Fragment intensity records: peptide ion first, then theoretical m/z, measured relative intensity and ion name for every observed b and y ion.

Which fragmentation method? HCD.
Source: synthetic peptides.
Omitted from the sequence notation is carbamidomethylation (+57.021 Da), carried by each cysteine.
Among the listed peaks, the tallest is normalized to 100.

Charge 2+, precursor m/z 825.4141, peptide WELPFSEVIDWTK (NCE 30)
-----
147.113,3% "y1"
248.160,5% "y2"
316.129,100% "b2"
429.213,12% "b3"
434.240,9% "y3"
526.266,1% "b4"
549.267,14% "y4"
562.785,1% "y9++"
611.311,26% "y10++"
662.351,12% "y5"
667.853,14% "y11++"
760.366,1% "b6"
761.419,9% "y6"
889.409,1% "b7"
890.462,7% "y7"
977.494,18% "y8"
1124.562,12% "y9"
1221.615,81% "y10"
1334.699,14% "y11"
1463.742,3% "y12"
-----

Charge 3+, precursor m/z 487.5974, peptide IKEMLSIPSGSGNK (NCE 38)
-----
131.081,3% "y2++"
147.113,28% "y1"
242.186,12% "b2"
261.156,15% "y2"
318.177,16% "y3"
323.661,70% "y7++"
371.229,13% "b3"
405.209,12% "y4"
462.231,43% "y5"
502.269,7% "b4"
549.263,94% "y6"
610.303,6% "y12++"
615.353,4% "b5"
646.315,100% "y7"
702.385,21% "b6"
-----

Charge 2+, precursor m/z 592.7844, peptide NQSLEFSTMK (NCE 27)
-----
147.113,15% "y1"
243.109,42% "b2"
278.153,6% "y2"
330.141,9% "b3"
379.201,7% "y3"
428.218,3% "y7++"
466.233,16% "y4"
471.734,10% "y8++"
535.763,3% "y9++"
613.301,27% "y5"
742.344,34% "y6"
855.428,34% "y7"
942.460,100% "y8"
1070.519,3% "y9"
-----

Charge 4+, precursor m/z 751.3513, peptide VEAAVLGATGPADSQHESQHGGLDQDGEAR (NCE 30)
-----
175.119,5% "y1"
229.118,66% "b2"
246.156,23% "y2"
300.155,60% "b3"
371.193,70% "b4"
432.220,34% "y4"
470.261,26% "b5"
547.247,6% "y5"
577.763,23% "y11++"
583.345,9% "b6"
640.366,1% "b7"
655.948,4% "y18+++"
675.306,26% "y6"
679.627,2% "y19+++"
685.308,8% "y13++"
711.404,2% "b8"
711.978,71% "y20+++"
730.985,100% "y21+++"
749.829,8% "y14++"
764.667,86% "y22+++"
788.346,30% "y23+++"
790.333,14% "y7"
807.353,98% "y24+++"
812.451,2% "b9"
818.359,17% "y15++"
845.048,77% "y25+++"
878.071,12% "y26+++"
882.388,2% "y16++"
903.417,2% "y8"
925.904,42% "y17++"
960.438,10% "y9"
983.418,32% "y18++"
1017.460,38% "y10"
1018.936,16% "y19++"
1067.463,82% "y20++"
1095.973,77% "y21++"
1146.497,39% "y22++"
1154.518,9% "y11"
1182.016,7% "y23++"
1210.526,33% "y24++"
1267.069,7% "y25++"
1369.609,7% "y13"
1498.652,4% "y14"
-----

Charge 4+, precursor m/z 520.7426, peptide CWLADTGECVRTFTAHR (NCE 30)
-----
175.119,17% "y1"
312.178,5% "y2"
347.117,33% "b2"
383.215,12% "y3"
444.744,6% "y7++"
460.201,27% "b3"
478.902,2% "y12+++"
484.263,14% "y4"
494.278,23% "y8++"
531.238,13% "b4"
574.293,84% "y9++"
638.814,47% "y10++"
646.265,16% "b5"
667.325,100% "y11++"
717.849,35% "y12++"
775.362,29% "y13++"
810.881,13% "y14++"
933.377,2% "b8"
-----

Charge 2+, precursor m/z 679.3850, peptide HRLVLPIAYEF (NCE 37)
-----
166.086,56% "y1"
294.167,10% "b2"
295.129,4% "y2"
310.206,30% "b5++"
358.732,100% "b6++"
407.251,6% "b3"
415.274,31% "b7++"
450.793,20% "b8++"
506.320,19% "b4"
619.404,98% "b5"
716.457,5% "b6"
829.541,35% "b7"
900.578,79% "b8"
951.519,2% "y8"
1063.641,10% "b9"
1192.684,3% "b10"
-----

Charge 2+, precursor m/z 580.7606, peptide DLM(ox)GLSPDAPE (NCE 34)
-----
148.060,27% "y1"
229.118,9% "b2"
245.113,100% "y2"
316.150,7% "y3"
376.154,4% "b3"
433.175,9% "b4"
546.259,6% "b5"
615.262,4% "y6"
633.291,4% "b6"
845.371,1% "b8"
916.408,2% "b9"
-----

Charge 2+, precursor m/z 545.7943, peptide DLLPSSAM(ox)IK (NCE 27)
-----
147.113,1% "y1"
229.118,57% "b2"
260.197,1% "y2"
342.202,11% "b3"
375.197,54% "y7++"
407.232,1% "y3"
431.739,14% "y8++"
439.255,1% "b4"
478.269,1% "y4"
565.301,3% "y5"
652.333,7% "y6"
749.386,100% "y7"
862.470,6% "y8"
-----

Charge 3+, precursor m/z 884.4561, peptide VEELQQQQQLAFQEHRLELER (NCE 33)
-----
175.119,32% "y1"
229.118,100% "b2"
304.162,3% "y2"
358.161,84% "b3"
408.240,2% "y6++"
417.246,14% "y3"
471.245,14% "b4"
476.770,14% "y7++"
541.291,6% "y8++"
546.288,3% "y4"
599.304,6% "b5"
605.320,11% "y9++"
659.372,7% "y5"
678.855,19% "y10++"
714.373,34% "y11++"
727.362,4% "b6"
770.915,26% "y12++"
815.473,1% "y6"
834.944,29% "y13++"
855.421,2% "b7"
898.974,41% "y14++"
952.532,7% "y7"
963.003,53% "y15++"
1027.032,61% "y16++"
1081.575,1% "y8"
1091.062,41% "y17++"
1147.604,17% "y18++"
1212.125,17% "y19++"
1276.646,4% "y20++"
-----

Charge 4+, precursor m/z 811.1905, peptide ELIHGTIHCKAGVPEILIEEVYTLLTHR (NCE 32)
-----
175.119,39% "y1"
207.116,8% "y3++"
243.134,50% "b2"
247.142,5% "b4++"
312.178,14% "y2"
326.177,8% "b6++"
356.218,7% "b3"
370.724,8% "y6++"
413.226,36% "y3"
452.256,13% "y7++"
493.277,14% "b4"
496.280,6% "y12+++"
501.790,9% "y8++"
526.310,48% "y4"
531.263,22% "b9++"
548.284,12% "b15+++"
550.298,8% "b5"
576.989,7% "y14+++"
585.979,37% "b16+++"
595.311,10% "b10++"
623.673,33% "b17+++"
630.830,12% "b11++"
630.833,12% "y10++"
639.394,34% "y5"
651.346,12% "b6"
659.340,6% "b12++"
661.368,14% "b18+++"
661.370,14% "y17+++"
687.375,13% "y11++"
704.382,22% "b19+++"
708.874,35% "b13++"
740.441,63% "y6"
743.917,9% "y12++"
747.396,18% "b20+++"
757.401,15% "b14++"
780.419,9% "b21+++"
821.922,45% "b15++"
864.472,12% "y22+++"
864.980,10% "y14++"
868.456,10% "b23+++"
878.464,67% "b16++"
901.489,12% "b8"
903.505,100% "y7"
913.507,31% "y15++"
935.006,64% "b17++"
991.548,24% "b18++"
991.552,24% "y17++"
1000.543,13% "y26+++"
1002.573,43% "y8"
1061.520,13% "b9"
1120.591,29% "b20++"
1131.616,27% "y9"
1260.652,44% "b11"
1260.658,44% "y10"
1373.742,18% "y11"
1416.742,9% "b13"
-----

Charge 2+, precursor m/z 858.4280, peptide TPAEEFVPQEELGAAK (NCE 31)
-----
147.113,5% "y1"
199.108,11% "b2"
218.150,5% "y2"
270.145,13% "b3"
289.187,3% "y3"
346.208,8% "y4"
399.187,14% "b4"
459.293,7% "y5"
528.230,14% "b5"
588.335,6% "y6"
675.298,18% "b6"
717.378,4% "y7"
774.367,14% "b7"
807.904,4% "y15++"
845.436,3% "y8"
942.489,100% "y9"
1041.557,15% "y10"
1188.626,16% "y11"
1317.668,9% "y12"
1446.711,5% "y13"
1517.748,4% "y14"
-----

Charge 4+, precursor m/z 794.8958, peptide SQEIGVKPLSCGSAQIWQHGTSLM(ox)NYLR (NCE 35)
-----
175.119,26% "y1"
216.098,100% "b2"
288.203,4% "y2"
345.140,49% "b3"
451.266,3% "y3"
458.225,3% "b4"
515.246,2% "b5"
565.309,9% "y4"
600.308,2% "b11++"
604.298,9% "y10++"
712.345,7% "y5"
713.335,3% "y18+++"
812.391,3% "y21+++"
825.429,4% "y6"
912.461,6% "y7"
917.457,3% "y15++"
960.973,2% "y16++"
989.484,4% "y17++"
1013.508,6% "y8"
1070.530,22% "y9"
1082.534,4% "b20++"
1113.015,3% "y19++"
1169.557,3% "y20++"
1199.609,3% "b11"
1207.589,13% "y10"
1218.083,7% "y21++"
1335.647,6% "y11"
1521.727,5% "y12"
1634.811,2% "y13"
-----

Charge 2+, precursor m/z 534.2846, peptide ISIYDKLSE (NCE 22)
-----
148.060,17% "y1"
201.123,80% "b2"
235.092,21% "y2"
314.207,12% "b3"
348.177,2% "y3"
377.685,1% "y6++"
417.242,1% "b7++"
434.227,51% "y7++"
460.758,4% "b8++"
476.271,4% "y4"
477.271,6% "b4"
477.743,8% "y8++"
591.298,29% "y5"
592.298,9% "b5"
720.393,6% "b6"
754.362,100% "y6"
833.477,16% "b7"
867.446,89% "y7"
920.509,14% "b8"
954.478,62% "y8"
-----

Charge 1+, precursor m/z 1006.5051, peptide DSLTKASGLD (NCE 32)
-----
203.066,13% "b2"
247.129,3% "y2"
304.150,1% "y3"
316.150,38% "b3"
391.182,3% "y4"
417.198,100% "b4"
462.219,5% "y5"
545.293,16% "b5"
590.314,53% "y6"
616.330,93% "b6"
691.362,25% "y7"
703.362,33% "b7"
760.384,12% "b8"
804.446,4% "y8"
873.468,16% "b9"
891.478,8% "y9"
-----